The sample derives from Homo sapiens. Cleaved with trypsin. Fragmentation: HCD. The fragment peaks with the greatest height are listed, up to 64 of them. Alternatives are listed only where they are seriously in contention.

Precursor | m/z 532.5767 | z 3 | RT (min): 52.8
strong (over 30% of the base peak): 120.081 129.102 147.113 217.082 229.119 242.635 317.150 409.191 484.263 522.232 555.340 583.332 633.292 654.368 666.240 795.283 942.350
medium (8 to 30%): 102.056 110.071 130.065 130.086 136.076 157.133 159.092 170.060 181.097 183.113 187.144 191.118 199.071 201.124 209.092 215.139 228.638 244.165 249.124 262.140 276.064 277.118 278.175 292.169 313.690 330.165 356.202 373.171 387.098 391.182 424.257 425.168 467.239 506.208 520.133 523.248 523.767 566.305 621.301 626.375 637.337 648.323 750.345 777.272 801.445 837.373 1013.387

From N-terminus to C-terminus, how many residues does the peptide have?
It has 13 residues.

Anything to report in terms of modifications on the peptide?
Yep: carbamidomethylation on C9.

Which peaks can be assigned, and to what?
147.113: y1 +K; 262.140: y2 +D; 391.182: y3 +E; 506.208: y4 +D; 666.240: y5 +C[Carbamidomethyl]; 795.283: y6 +E; 942.350: y7 +F; 1013.387: y8 +A; 356.202: b3 +QRA; 484.263: b4 +Q; 242.635: b4^2+; 583.332: b5 +V; 292.169: b5^2+; 654.368: b6 +A; 129.102: y1-18; 130.086: y1-17; 373.171: y3-18; 777.272: y6-18; 467.239: b4-17; 566.305: b5-17; 637.337: b6-17; 626.375: a6; 249.124: internal FE-28; 276.064: internal C[Carbamidomethyl]D; 277.118: internal FE; 520.133: internal C[Carbamidomethyl]DED; 102.056: immonium E; 120.081: immonium F

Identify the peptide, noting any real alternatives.
QRAQVAFEC[Carbamidomethyl]DEDK (confident)

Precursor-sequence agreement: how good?
The calculated m/z is 532.5755, so the error is +2.3 ppm.

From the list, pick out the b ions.
b3, b4, b5 and b6.